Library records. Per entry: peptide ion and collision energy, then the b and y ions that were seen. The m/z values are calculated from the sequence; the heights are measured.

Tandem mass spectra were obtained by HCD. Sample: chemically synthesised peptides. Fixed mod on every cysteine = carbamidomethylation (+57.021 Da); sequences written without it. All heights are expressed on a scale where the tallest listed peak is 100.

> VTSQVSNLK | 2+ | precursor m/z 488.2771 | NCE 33
147.113 25 y1
201.123 37 b2
260.197 10 y2
344.703 1 y6^2
374.240 14 y3
388.219 3 y7^2
416.214 5 b4
438.743 2 y8^2
461.272 62 y4
560.340 72 y5
688.399 25 y6
775.431 100 y7
829.441 1 b8
876.479 50 y8

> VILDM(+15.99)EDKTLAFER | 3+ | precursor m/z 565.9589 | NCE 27
175.119 2 y1
213.160 14 b2
226.119 1 y3^2
261.637 1 y4^2
304.162 1 y2
318.179 1 y5^2
326.244 1 b3
368.703 1 y6^2
432.751 1 y7^2
441.271 1 b4
451.230 3 y3
480.739 1 b8^2
490.264 1 y8^2
522.267 8 y4
531.263 1 b9^2
554.785 1 y9^2
587.805 1 b10^2
588.306 1 b5
623.323 1 b11^2
628.303 8 y10^2
635.351 2 y5
685.816 16 y11^2
696.858 1 b12^2
717.349 1 b6
736.399 3 y6
742.359 100 y12^2
798.901 14 y13^2
832.376 1 b7
864.494 1 y7
960.471 1 b8
979.521 1 y8
1061.518 1 b9
1108.563 1 y9
1174.602 1 b10
1255.599 1 y10
1370.626 1 y11

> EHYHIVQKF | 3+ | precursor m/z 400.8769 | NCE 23
166.086 68 y1
261.158 5 y4^2
267.109 25 b2
284.119 13 b4^2
294.181 28 y2
317.700 23 y5^2
340.661 8 b5^2
386.229 18 y6^2
390.195 8 b6^2
422.240 30 y3
430.172 10 b3
454.225 9 b7^2
467.761 100 y7^2
518.272 94 b8^2
521.308 70 y4
536.290 23 y8^2
567.231 55 b4
634.392 20 y5
680.315 11 b5
779.383 9 b6
907.442 9 b7

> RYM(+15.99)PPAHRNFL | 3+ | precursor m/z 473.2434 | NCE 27
132.102 26 y1
234.107 63 b3^2
279.170 12 y2
282.634 5 b4^2
320.172 17 b2
331.160 6 b5^2
343.690 39 y5^2
366.679 4 b6^2
427.735 8 y7^2
435.208 6 b7^2
467.207 100 b3
476.262 49 y8^2
513.259 11 b8^2
549.314 28 y4
570.280 38 b9^2
631.311 5 y10^2
643.814 55 b10^2
686.373 81 y5
732.350 23 b6
757.410 47 y6
854.463 37 y7
951.516 16 y8

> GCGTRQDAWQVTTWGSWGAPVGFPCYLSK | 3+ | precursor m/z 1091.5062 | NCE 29
147.113 4 y1
234.145 9 y2
347.229 5 y3
510.292 7 y4
516.719 4 b9^2
580.749 17 b10^2
584.297 23 y10^2
619.816 3 y11^2
630.283 10 b11^2
670.323 3 y5
680.807 6 b12^2
731.331 4 b13^2
741.366 4 y13^2
767.376 85 y6
775.315 9 b7
824.370 5 b14^2
846.352 10 b8
896.397 3 b16^2
906.432 3 y16^2
914.444 10 y7
971.466 37 y8
1032.432 19 b9
1053.466 4 b19^2
1070.534 9 y9
1160.490 14 b10
1167.587 100 y10
1238.624 14 y11
1259.559 23 b11
1295.645 41 y12
1360.606 11 b12
1461.654 8 b13
1568.757 8 y14
1625.778 13 y15
1647.733 5 b14